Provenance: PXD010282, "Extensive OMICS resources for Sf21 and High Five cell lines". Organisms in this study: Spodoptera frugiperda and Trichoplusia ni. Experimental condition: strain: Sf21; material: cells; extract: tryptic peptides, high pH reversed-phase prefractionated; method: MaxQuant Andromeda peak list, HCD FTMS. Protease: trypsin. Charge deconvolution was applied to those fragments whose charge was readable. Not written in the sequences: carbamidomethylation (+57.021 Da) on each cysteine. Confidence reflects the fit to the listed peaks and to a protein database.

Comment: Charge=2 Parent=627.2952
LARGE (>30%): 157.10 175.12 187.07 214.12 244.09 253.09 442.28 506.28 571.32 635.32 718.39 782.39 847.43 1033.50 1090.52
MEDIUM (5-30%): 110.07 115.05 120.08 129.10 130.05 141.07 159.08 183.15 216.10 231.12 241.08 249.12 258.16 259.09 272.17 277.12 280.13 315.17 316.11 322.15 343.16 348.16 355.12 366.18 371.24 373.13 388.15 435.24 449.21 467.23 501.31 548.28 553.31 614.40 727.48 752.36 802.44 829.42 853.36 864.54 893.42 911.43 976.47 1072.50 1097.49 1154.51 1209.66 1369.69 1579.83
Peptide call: VGGEEFEALM(+15.99)R
Reliability: secure
Modified residues: oxidation on M10 | Formula: C53H84N14O19S | Monoisotopic mass: 1252.5758 Da | Share of listed intensity explained: 67% | Cleavages seen: 10 of 10 | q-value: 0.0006 | Measured neutral mass: 1252.576 Da | Order not shown by the fragments: none
Fragment assignments: 718.39 is y6-CH4SO+, 1090.52 is y10-CH4SO+, 847.43 is y7-CH4SO+, 571.32 is y5-CH4SO+, 157.10 is b2+, 442.28 is y4-CH4SO+, 782.39 is y6+, 635.32 is y5+, 506.28 is y4+, 175.12 is y1+, 214.12 is b3+, 244.09 is GGE internal, 1033.50 is y9-CH4SO+, 911.43 is y7+, 1154.51 is y10+, 129.10 is a2+, 120.08 is immonium F, 435.24 is y3+, 373.13 is GGEE internal, 315.17 is a4+, 316.11 is GEE internal, 371.24 is y3-CH4SO+, 322.15 is y2+, 976.47 is y8-CH4SO+, 343.16 is b4+, 258.16 is y2-CH4SO+, 893.42 is y7-H2O+, 1097.49 is y9+, 348.16 is FEA internal